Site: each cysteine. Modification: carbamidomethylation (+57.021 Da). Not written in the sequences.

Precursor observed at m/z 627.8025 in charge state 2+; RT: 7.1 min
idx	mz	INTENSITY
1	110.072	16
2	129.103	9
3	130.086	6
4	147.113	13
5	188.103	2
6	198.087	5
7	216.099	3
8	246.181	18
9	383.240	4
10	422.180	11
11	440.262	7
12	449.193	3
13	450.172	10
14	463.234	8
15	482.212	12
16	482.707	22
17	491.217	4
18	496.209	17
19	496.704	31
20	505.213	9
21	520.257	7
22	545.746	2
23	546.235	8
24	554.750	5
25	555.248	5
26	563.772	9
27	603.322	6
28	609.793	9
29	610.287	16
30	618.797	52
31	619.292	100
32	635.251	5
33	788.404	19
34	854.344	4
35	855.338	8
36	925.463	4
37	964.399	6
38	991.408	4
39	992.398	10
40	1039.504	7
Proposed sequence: QSGGHGQYGHVK (99%)
Formula: C53H79N19O17
Calculated monoisotopic mass: 1253.5901 Da
Precursor error: +0.3 ppm
Share of listed intensity explained: 83%
Bond coverage: 9 of 11
Matched peaks:
110.072,H immonium
129.103,y1-H2O+
130.086,y1-NH3+
147.113,y1+
188.103,a2+
198.087,b2-H2O+
216.099,b2+
246.181,y2+
383.240,y3+
440.262,y4+
449.193,b5-H2O+
450.172,b5-NH3+
463.234,y8++
496.209,b10-H2O++
496.704,b10-NH3++
505.213,b10++
520.257,y10++
545.746,b11-H2O++
546.235,b11-NH3++
554.750,b11++
555.248,b11++ M+1
563.772,y11++
603.322,y5+
618.797,precursor-H2O++
619.292,precursor-NH3++
635.251,b7-NH3+
788.404,y7+
855.338,b9-NH3+
925.463,y8+
991.408,b10-H2O+
992.398,b10-NH3+
1039.504,y10+

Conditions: Digestion of the proteins employed trypsin.